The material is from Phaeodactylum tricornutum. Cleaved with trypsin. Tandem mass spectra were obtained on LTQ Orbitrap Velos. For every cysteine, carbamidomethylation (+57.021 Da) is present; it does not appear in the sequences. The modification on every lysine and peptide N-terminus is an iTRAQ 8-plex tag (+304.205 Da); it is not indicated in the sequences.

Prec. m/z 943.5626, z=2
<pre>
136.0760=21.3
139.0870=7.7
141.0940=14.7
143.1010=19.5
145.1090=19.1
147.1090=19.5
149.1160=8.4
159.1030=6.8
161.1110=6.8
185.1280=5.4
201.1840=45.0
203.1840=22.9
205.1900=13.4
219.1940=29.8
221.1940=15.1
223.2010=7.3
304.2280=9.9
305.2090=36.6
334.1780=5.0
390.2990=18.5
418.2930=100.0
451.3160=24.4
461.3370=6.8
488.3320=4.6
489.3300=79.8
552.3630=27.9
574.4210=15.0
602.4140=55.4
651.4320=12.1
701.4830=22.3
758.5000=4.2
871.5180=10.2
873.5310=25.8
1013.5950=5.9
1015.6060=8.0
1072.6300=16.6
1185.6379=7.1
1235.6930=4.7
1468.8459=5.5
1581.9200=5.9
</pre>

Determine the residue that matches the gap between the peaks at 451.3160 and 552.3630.
The step is 101.0470; threonine (T) has residue mass 101.0477 and matches it.

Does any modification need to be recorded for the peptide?
Modifications to report: none.

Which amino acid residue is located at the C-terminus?
Lysine, i.e. K.

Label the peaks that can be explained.
451.3160 y(1), 552.3630 y(2), 651.4320 y(3), 871.5180 y(5), 1013.5950 y(7), 1185.6379 y(9), 1468.8459 y(12), 418.2930 b(1), 489.3300 b(2), 602.4140 b(3), 701.4830 b(4), 758.5000 b(5), 873.5310 b(6), 1015.6060 b(8), 1072.6300 b(9), 1235.6930 b(10), 390.2990 a(1), 461.3370 a(2), 574.4210 a(3), 185.1280 int. AL, 136.0760 imm(Y), 305.2090 cleaved tag

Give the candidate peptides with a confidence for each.
IALVGDAAGYVTK
P(correct): 99%

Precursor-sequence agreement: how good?
The m/z should be 943.5640 in theory, so the error is -1.5 ppm.

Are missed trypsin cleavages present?
Missed cleavages: none.

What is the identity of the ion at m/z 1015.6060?
mz=1015.6060; ion=b(8); description=the first 8 residues (IALVGDAA), charge 1+

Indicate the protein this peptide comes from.
Geranylgeranyl diphosphate reductase, chloroplastic (PTTT1_LOCUS1495, A0A8J9T4A5), residues 214 to 226.